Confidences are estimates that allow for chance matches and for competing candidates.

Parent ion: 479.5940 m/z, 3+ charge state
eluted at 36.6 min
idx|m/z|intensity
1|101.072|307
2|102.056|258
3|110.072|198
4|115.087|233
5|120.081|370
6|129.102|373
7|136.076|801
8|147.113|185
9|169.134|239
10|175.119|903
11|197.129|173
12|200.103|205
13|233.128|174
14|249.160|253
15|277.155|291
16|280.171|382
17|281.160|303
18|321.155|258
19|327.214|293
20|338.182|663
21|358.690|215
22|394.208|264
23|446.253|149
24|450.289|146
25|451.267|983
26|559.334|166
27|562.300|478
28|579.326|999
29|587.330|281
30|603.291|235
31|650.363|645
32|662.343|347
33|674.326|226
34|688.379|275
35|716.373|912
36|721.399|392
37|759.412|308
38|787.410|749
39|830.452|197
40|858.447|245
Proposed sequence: LGRPYEAAQLYR
Probability correct: 0.80
Close rivals: LGRPYEAAQIYR (prob. 0.15)
Fragment assignments (best match):
m/z 101.07: Imm-Q
m/z 102.06: Imm-E
m/z 136.08: Imm-Y
m/z 175.12: y1
m/z 200.10: internal-AQ
m/z 249.16: internal-LY-CO
m/z 277.16: internal-LY
m/z 321.16: y2-NH3
m/z 327.21: b3
m/z 338.18: y2
m/z 358.69: b6++
m/z 394.21: b7++
m/z 451.27: y3
m/z 559.33: a5
m/z 562.30: y4-NH3
m/z 579.33: y4
m/z 587.33: b5
m/z 650.36: y5
m/z 662.34: y11++
m/z 688.38: a6
m/z 716.37: b6
m/z 721.40: y6
m/z 759.41: a7
m/z 787.41: b7
m/z 830.45: a8
m/z 858.45: b8

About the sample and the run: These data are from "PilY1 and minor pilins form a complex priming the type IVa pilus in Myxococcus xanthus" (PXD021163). This sample is of Myxococcus xanthus DK 1622 origin. Experimental condition: strain: DK1622 derivative. The protein sample was treated with trypsin for digestion. The measurements were made on Q Exactive.